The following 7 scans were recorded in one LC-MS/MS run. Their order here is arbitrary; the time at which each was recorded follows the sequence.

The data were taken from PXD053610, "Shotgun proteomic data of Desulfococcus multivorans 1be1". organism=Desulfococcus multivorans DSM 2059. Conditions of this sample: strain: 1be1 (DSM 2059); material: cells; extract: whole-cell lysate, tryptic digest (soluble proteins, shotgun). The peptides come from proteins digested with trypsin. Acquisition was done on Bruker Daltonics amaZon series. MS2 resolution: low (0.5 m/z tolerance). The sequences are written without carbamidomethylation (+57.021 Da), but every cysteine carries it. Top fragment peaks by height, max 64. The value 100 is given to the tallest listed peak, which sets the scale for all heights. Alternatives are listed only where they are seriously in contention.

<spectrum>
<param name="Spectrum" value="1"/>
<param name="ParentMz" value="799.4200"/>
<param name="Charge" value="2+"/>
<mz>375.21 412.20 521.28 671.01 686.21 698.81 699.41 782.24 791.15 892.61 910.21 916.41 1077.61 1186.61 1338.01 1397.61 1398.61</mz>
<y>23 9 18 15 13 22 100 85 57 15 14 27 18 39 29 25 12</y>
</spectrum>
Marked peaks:
y4: 521.28
y6 +NF: 782.24
y7 +Q: 910.21
y9 +YI: 1186.61
y11++ +PI: 698.81
b4: 412.20
b9: 1077.61
Call: NSPIYIQNFPYNK [confident, 99%]
Retention time: 104.1 min

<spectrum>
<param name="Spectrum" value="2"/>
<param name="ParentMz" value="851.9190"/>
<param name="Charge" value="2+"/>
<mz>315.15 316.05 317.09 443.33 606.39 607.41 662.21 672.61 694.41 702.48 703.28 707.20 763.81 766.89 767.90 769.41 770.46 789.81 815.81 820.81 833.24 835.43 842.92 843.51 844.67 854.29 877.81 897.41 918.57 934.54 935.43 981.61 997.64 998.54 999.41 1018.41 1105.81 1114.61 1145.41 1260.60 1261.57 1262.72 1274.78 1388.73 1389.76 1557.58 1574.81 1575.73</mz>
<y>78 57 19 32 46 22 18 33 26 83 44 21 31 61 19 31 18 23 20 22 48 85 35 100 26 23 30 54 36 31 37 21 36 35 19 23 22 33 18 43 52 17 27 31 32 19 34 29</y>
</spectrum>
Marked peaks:
y3 +PAK: 315.15
y4 +K: 443.33
y5 +Y: 606.39
y6 +Y: 769.41
y8 +EV: 997.64
y10 +YN: 1274.78
y11++ +E: 702.48
y12++ +E: 766.89
b7: 835.43
b8 +V: 934.54
b10 +YY: 1260.60
b11 +K: 1388.73
prec-H2O++: 842.92
y5 13C: 607.41
y6 13C: 770.46
b11 13C: 1389.76
Call: AVEEYNEVYYKPAK [confident, 99%]
Retention time: 56.3 min

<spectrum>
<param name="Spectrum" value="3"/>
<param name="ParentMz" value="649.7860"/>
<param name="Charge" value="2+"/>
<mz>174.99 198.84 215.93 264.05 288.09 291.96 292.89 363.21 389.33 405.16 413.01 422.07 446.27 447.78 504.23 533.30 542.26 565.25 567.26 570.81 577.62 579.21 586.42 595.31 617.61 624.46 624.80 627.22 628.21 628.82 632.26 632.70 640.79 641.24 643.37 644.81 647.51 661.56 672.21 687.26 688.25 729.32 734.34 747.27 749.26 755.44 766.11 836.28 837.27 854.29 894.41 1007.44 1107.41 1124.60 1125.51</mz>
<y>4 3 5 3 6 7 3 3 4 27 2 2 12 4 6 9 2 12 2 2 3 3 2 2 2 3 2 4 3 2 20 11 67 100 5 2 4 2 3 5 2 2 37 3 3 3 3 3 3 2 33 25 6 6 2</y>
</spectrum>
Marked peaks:
y1 +R: 174.99
y2 +L: 288.09
y3 +T: 389.33
y4 +G: 446.27
y5 +S: 533.30
y6 +N: 647.51
y7 +S: 734.34
y8 +C: 894.41
y8++: 447.78
y9 +L: 1007.44
y9++: 504.23
b2 +CM: 291.96
b3 +L: 405.16
b4 +C: 565.25
b6 +SN: 766.11
b10: 1124.60
b6-NH3: 749.26
b7-NH3: 836.28
b10-NH3: 1107.41
a2: 264.05
prec-H2O++: 641.24
b10 13C: 1125.51
Call: CMLCSNSGTLR [confident, 99%]
Retention time: 48.9 min

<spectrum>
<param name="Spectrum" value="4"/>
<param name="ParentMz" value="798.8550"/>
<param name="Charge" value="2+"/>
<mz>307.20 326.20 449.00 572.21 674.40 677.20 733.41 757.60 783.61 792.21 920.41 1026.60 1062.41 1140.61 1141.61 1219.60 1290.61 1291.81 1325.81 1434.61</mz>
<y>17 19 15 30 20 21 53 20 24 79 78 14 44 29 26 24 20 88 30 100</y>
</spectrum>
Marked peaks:
y2 +CK: 307.20
y4 +AA: 449.00
y6 +LD: 677.20
y7 +D: 792.21
y9 +AY: 1026.60
y10 +N: 1140.61
y13++ +PDL: 733.41
b8: 920.41
b11 +LDA: 1219.60
b12 +A: 1290.61
b3-H2O: 326.20
y10 13C: 1141.61
Call: MPDLNAYDLDAACK [confident, 99%]
Retention time: 109.1 min

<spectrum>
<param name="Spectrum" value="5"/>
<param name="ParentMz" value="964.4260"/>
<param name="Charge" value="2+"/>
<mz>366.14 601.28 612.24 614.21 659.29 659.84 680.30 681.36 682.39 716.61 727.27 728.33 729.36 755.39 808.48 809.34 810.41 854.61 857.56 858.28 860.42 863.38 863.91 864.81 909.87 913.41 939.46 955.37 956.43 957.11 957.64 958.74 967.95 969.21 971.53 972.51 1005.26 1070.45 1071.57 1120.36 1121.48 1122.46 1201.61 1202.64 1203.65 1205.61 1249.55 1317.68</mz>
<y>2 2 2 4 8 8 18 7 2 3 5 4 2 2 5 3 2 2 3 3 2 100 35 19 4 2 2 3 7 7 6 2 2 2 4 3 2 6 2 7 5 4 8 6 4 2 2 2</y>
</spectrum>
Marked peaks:
y6: 680.30
y7 +K: 808.48
y8 +Y: 971.53
y10 +MV: 1201.61
y10++: 601.28
y11++ +D: 659.29
y14++ +YMD: 863.38
b3 +SDY: 366.14
b5 +MD: 612.24
b6 +D: 727.27
b7 +M: 858.28
b9 +VY: 1120.36
b8-H2O: 939.46
prec-H2O++: 955.37
y6 13C: 681.36
y7 13C: 809.34
y8 13C: 972.51
b9 13C: 1121.48
y10 13C: 1202.64
Call: SDYMDDMVYKPGMGYR [confident, 99%]
Retention time: 100.8 min

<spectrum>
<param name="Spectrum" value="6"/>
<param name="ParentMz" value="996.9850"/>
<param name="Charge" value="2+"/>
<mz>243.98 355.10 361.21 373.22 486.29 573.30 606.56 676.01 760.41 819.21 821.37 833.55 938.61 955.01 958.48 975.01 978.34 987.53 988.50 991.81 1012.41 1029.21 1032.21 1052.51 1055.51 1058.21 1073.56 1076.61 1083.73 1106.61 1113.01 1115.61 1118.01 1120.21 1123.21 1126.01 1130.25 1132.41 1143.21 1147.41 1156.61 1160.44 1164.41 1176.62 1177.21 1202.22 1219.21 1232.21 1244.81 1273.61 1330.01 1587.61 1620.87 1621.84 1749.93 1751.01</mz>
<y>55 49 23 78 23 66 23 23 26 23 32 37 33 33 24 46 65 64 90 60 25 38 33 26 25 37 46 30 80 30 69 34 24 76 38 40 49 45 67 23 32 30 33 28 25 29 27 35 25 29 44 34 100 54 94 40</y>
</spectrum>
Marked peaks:
y3 +EPK: 373.22
y4 +L: 486.29
y5 +S: 573.30
y7 +LF: 833.55
y9 +YS: 1083.73
b10: 1073.56
b11 +S: 1160.44
b12 +L: 1273.61
b15 +FSL: 1620.87
b16 +E: 1749.93
b10-H2O: 1055.51
prec-H2O++: 988.50
b15 13C: 1621.84
b16 13C: 1751.01
Call: SDVFGVASFYSLFSLEPK [confident, 99%]
Retention time: 210.7 min

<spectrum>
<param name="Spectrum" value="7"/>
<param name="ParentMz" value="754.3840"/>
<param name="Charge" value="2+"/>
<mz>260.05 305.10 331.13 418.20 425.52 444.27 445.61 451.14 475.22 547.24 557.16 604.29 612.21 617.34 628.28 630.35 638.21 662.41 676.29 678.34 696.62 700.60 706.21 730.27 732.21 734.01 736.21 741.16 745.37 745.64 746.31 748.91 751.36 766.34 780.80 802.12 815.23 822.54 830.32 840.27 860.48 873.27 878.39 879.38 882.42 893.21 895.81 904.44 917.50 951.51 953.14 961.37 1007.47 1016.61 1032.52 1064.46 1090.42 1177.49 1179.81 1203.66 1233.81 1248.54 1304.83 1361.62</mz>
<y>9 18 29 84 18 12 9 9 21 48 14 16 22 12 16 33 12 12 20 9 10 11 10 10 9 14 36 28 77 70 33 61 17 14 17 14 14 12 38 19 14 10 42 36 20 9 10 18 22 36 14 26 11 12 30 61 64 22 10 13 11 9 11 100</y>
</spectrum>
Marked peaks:
y3 +TGK: 305.10
y4 +I: 418.20
y5 +G: 475.22
y6 +E: 604.29
y7 +F: 751.36
y9 +AE: 951.51
y10 +I: 1064.46
b5: 444.27
b6 +I: 557.16
b7 +A: 628.28
b9 +EF: 904.44
b11 +EG: 1090.42
b12 +I: 1203.66
b14 +TG: 1361.62
prec-H2O++: 745.37
Call: DAISGIAEFEGITGK [confident, 99%]
Retention time: 141.5 min